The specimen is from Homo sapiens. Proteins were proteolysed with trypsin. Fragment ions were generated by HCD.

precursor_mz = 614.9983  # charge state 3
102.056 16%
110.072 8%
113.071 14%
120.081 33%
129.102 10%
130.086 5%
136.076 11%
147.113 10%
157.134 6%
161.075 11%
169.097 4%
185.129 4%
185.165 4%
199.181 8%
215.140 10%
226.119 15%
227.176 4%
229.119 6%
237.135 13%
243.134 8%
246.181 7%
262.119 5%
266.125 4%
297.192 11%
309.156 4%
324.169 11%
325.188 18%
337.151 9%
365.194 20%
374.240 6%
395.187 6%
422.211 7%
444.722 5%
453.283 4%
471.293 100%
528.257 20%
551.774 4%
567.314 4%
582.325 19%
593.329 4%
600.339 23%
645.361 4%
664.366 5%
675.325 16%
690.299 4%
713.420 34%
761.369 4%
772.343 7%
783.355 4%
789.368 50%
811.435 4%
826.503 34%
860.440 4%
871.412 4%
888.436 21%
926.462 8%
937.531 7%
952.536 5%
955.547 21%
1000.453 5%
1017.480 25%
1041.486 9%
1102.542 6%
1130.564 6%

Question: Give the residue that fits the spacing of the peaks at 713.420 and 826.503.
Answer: Between the peaks lies a gap of 113.083, matching leucine or isoleucine (L/I), for which the residue mass is 113.084.

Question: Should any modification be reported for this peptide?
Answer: Yes, it is modified: deamidation on Q11.

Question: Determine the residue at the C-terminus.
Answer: Lysine (K).

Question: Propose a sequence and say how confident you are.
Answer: VHQYFNVELIQ(deam)PGAVK
Assignment confidence: firm

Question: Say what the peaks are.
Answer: 102.06 [Imm-E] | 110.07 [Imm-H] | 120.08 [Imm-F] | 129.10 [y1-H2O] | 130.09 [y1-NH3] | 136.08 [Imm-Y] | 147.11 [y1] | 199.18 [internal LI-CO] | 215.14 [internal EL-CO] | 226.12 [internal PGA] | 227.18 [internal LI] | 229.12 [internal VE] | 237.14 [b2] | 243.13 [internal EL] | 246.18 [y2] | 262.12 [internal FN] | 266.13 [internal HQ] | 325.19 [internal PGAV] | 365.19 [b3] | 374.24 [y4] | 395.19 [b6 2+] | 444.72 [b7 2+] | 471.29 [y5] | 528.26 [b4] | 600.34 [y6] | 675.33 [b5] | 713.42 [y7] | 761.37 [a6] | 772.34 [b6-NH3] | 789.37 [b6] | 826.50 [y8] | 860.44 [a7] | 871.41 [b7-NH3] | 888.44 [b7] | 937.53 [y9-H2O] | 955.55 [y9] | 1000.45 [b8-NH3] | 1017.48 [b8] | 1130.56 [b9]